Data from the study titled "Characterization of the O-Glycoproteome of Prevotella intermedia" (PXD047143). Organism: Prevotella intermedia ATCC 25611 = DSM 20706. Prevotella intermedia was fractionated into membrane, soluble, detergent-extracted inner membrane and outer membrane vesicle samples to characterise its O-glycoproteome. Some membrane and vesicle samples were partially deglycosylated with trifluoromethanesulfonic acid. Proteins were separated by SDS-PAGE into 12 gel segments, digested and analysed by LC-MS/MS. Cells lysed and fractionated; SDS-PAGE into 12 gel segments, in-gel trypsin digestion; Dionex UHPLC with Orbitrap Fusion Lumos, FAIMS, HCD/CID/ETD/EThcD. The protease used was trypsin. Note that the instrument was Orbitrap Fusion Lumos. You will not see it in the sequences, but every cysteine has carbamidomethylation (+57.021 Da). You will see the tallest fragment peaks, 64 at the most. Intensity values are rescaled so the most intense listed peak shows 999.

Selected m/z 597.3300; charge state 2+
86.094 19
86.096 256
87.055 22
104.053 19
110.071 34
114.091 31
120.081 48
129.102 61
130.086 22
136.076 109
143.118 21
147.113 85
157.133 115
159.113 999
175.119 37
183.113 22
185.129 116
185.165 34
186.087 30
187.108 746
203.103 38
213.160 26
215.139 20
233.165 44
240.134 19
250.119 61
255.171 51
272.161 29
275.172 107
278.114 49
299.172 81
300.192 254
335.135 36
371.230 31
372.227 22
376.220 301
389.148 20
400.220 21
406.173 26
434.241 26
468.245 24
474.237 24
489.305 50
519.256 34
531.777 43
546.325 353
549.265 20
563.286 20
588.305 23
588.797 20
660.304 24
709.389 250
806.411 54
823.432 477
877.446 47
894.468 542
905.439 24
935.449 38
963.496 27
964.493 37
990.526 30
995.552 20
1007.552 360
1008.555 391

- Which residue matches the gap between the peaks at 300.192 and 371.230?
  Between the peaks lies a gap of 71.038, matching alanine (A), for which the residue mass is 71.037.

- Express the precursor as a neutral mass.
  Mass (neutral) 1192.645 Da, computed as (m/z − 1.00728) × 2.

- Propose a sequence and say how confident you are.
  SVLANYGITGAK
Confidence in the match: almost certain, 99%

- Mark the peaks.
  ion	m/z
L/I immonium	86.096
N immonium	87.055
y1-H2O	129.102
y1-NH3	130.086
Y immonium	136.076
y1	147.113
int(LA-CO)	157.133
a2	159.113
int(LA)	185.129
int(VL-CO)	185.165
int(AN)	186.087
b2	187.108
int(VL)	213.160
int(IT)	215.139
int(NY-CO)	250.119
int(GIT)	272.161
y3	275.172
int(NY)	278.114
int(LAN)	299.172
b3	300.192
int(NYG)	335.135
b4	371.230
y4	376.220
int(ANYG)	406.173
b5-NH3	468.245
y5	489.305
y6	546.325
y7	709.389
y8-NH3	806.411
y8	823.432
y9-NH3	877.446
y9	894.468
y10-NH3	990.526
y10	1007.552
y10 13C	1008.555